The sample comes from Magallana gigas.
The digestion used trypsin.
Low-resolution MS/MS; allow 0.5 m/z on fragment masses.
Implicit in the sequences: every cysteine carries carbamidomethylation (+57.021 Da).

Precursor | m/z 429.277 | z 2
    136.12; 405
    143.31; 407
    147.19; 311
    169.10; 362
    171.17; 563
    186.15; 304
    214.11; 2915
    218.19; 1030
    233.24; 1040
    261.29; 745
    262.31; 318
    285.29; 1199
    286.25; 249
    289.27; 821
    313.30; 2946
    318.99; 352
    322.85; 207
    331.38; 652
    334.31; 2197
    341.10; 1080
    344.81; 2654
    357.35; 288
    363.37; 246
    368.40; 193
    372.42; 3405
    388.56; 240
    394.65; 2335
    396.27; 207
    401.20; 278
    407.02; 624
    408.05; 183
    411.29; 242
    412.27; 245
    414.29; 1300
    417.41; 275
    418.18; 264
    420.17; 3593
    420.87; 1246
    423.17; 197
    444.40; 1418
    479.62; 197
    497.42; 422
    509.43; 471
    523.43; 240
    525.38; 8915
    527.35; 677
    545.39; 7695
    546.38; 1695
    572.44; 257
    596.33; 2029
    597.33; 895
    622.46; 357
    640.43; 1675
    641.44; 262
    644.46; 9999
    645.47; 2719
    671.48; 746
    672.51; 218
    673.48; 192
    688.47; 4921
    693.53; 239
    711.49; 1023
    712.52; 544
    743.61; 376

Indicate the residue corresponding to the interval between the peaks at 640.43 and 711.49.
They sit 71.06 apart, and that matches alanine (A) (residue mass 71.04).

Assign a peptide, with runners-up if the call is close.
- GGVVTILAK - confident

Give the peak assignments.
147.19 → y1
186.15 → a3
214.11 → b3
218.19 → y2
313.30 → b4 or y3-H2O
331.38 → y3
372.42 → y7²⁺
396.27 → b5-H2O
414.29 → b5
420.17 → p-H2O²⁺
444.40 → y4
509.43 → b6-H2O
545.39 → y5
546.38 → y5+i
622.46 → b7-H2O
640.43 → b7
641.44 → b7+i
644.46 → y6
645.47 → y6+i
693.53 → b8-H2O
711.49 → b8
712.52 → b8+i
743.61 → y7

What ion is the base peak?
m/z 644.46, ion y6, the last 6 residues (VTILAK), charge 1+.

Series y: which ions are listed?
y1, y2, y3, y4, y5, y6 and y7.